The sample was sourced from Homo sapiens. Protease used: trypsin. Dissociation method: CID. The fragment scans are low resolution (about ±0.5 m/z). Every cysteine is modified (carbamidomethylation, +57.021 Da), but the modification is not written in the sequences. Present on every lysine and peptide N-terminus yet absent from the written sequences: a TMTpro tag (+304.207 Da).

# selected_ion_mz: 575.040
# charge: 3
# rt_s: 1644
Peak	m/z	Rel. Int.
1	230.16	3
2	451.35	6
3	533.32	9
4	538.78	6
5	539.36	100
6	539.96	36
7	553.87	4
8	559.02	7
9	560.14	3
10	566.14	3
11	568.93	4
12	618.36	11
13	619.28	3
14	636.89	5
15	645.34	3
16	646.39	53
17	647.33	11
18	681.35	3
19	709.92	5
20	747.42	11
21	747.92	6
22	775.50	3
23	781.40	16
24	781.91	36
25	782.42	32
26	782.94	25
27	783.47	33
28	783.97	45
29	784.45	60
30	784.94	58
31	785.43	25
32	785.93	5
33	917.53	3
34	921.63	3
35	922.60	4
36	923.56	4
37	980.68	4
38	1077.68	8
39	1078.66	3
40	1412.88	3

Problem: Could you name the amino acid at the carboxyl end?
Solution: Lysine, written K.

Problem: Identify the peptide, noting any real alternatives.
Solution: {"GGGGLPPKK": "85%", "EVLHGKK": "10%"}
More than one sequence is compatible with the scan.

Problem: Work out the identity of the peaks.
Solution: {"y1": 451.35, "b4": 533.32, "y4(2+)": 539.36, "a5": 618.36, "b8(2+)": 636.89, "b5": 646.39, "b5 M+1": 647.33, "y8(2+)": 681.35, "y3": 980.68, "y4": 1077.68, "y4 M+1": 1078.66}

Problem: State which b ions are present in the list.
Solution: b4, b5 and b8.

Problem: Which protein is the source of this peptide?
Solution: Probable ATP-dependent RNA helicase DDX17 (DDX17, Q92841), residues 101 to 109.

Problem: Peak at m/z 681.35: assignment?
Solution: At m/z 681.35: y8(2+), corresponding to the last 8 residues (GGGLPPKK), charge 2+.

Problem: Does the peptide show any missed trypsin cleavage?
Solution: 1 skipped, after K8.